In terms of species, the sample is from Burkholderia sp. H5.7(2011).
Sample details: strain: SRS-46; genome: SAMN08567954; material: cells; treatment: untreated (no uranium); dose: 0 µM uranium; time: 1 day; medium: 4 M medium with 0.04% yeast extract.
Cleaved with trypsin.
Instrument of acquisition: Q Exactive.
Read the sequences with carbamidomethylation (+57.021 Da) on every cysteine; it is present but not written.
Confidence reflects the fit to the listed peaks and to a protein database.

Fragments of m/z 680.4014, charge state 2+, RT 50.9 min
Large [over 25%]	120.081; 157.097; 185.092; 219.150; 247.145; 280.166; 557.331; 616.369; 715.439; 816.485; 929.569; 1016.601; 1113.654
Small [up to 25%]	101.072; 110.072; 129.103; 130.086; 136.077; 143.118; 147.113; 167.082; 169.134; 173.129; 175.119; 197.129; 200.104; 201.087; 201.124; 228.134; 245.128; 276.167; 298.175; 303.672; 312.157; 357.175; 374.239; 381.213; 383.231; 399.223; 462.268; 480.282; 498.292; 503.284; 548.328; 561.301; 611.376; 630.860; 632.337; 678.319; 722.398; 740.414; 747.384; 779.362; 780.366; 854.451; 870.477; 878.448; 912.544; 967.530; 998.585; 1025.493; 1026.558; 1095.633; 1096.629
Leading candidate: VFPSLTVLENLK (99%)
Modifications: none | Formula: C64H106N14O18 | Theoretical neutral mass: 1358.7810 Da | Error: +5.4 ppm | Share of listed intensity explained: 84% | Bonds covered: 10 of 11 | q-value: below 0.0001 | Residues whose order the peaks leave open: N10-L11
Peak annotations: immonium F = 120.081, a2 = 219.150, y7 = 816.485, y10 = 1113.654, y9 = 1016.601, y10(2+) = 557.331, y8 = 929.569, internal-PS = 185.092, y5 = 616.369, internal-PSL-H2O = 280.166, y6 = 715.439, b2 = 247.145, internal-PS-CO = 157.097, y4 = 503.284, internal-PS-H2O = 167.082, y1-H2O = 129.103, internal-PSL = 298.175, y3 = 374.239, y1 = 147.113, internal-PSLT = 399.223, y10-H2O(2+) = 548.328, internal-PSLTV = 498.292, y9-H2O = 998.585, y1-NH3 = 130.086, internal-LEN = 357.175, internal-SL = 201.124, y10-NH3 = 1096.629, internal-SL-CO = 173.129, internal-PSLTVL = 611.376, y11(2+) = 630.860, y8-NH3 = 912.544, internal-FP = 245.128, internal-NL = 228.134